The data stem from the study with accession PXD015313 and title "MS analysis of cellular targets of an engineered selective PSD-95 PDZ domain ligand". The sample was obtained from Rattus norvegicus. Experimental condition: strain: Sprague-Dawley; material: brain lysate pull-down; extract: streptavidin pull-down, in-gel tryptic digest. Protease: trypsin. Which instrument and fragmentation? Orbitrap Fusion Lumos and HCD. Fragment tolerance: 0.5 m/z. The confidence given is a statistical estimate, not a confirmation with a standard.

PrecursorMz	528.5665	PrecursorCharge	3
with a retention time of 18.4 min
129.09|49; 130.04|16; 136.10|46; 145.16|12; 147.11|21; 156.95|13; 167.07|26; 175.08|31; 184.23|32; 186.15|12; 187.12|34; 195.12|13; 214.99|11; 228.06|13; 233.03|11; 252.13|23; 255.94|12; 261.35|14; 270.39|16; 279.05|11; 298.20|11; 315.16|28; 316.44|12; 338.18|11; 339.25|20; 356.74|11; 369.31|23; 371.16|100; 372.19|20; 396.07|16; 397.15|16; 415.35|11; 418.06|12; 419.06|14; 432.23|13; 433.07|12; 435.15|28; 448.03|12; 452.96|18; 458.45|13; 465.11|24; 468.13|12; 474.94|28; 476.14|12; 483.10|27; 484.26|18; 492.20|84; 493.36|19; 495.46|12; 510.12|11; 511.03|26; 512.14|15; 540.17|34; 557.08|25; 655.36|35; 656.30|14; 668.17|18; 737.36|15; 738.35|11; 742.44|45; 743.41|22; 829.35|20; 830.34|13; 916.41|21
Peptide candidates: {"H[Carbamidomethyl]GSGSGQSSSYGPYR": 0.50, "[Carbamidomethyl]-HGSGSGQSSSYGPYR": 0.40}
Organism: Homo sapiens; Precursor neutral mass: 1582.678 Da
Peak labels (first sequence): {"492.20": "y4", "136.10": "imm Y", "742.44": "y6", "655.36": "y5", "540.17": "b6", "175.08": "y1", "435.15": "y3", "483.10": "b5", "167.07": "a1", "465.11": "b10++ or b5-H2O", "369.31": "b8-H2O++", "252.13": "b2", "743.41": "y6 M+1", "916.41": "y8", "829.35": "y7", "493.36": "y4 M+1", "668.17": "b7", "396.07": "b4", "656.30": "y5 M+1", "830.34": "y7 M+1", "338.18": "y2", "415.35": "y7++"}